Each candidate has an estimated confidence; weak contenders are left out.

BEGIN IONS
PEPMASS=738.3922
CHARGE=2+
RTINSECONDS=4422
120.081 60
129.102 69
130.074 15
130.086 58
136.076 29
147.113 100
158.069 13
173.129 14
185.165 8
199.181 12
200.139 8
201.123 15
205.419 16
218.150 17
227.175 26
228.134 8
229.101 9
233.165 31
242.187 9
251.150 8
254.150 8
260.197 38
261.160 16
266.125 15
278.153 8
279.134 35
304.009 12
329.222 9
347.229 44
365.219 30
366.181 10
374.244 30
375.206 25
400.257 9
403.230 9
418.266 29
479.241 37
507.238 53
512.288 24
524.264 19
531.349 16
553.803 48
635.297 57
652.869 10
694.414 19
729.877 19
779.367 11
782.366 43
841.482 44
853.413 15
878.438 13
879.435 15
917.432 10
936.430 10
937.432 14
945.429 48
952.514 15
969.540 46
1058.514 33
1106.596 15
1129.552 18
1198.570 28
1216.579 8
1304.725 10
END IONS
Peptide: C(pyrocam)LLHQFYLASLK
How sure: leaning
Matched peaks:
- y1, 147.113
- y1-H2O, 129.102
- immonium F, 120.081
- y1-NH3, 130.086
- b5, 635.297
- b4, 507.238
- b7, 945.429
- y9^2+, 553.803
- y8, 969.540
- y7, 841.482
- y3, 347.229
- b6, 782.366
- y2, 260.197
- a4, 479.241
- b8, 1058.514
- y4, 418.266
- immonium Y, 136.076
- b10-H2O, 1198.570
- internal LL, 227.175
- y6, 694.414
- prec-NH3^2+, 729.877
- b9, 1129.552
- y5, 531.349
- internal HQ, 266.125
- y8-NH3, 952.514
- y9, 1106.596
- internal SL, 201.123
- internal SL-CO, 173.129
- internal LL-CO, 199.181
- a7, 917.432
- a2, 229.101
- y2-H2O, 242.187
- y3-H2O, 329.222
- y4-H2O, 400.257
- b10, 1216.579
- internal LH, 251.150

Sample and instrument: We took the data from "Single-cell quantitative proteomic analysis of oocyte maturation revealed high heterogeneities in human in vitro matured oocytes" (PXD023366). In terms of species, the sample is from Homo sapiens. Sample conditions: material: oocyte (single cell); time: metaphase II; treatment: in vivo maturation. The sample was digested using trypsin. The fragmentation method was HCD, and the measurements were made on Q Exactive HF.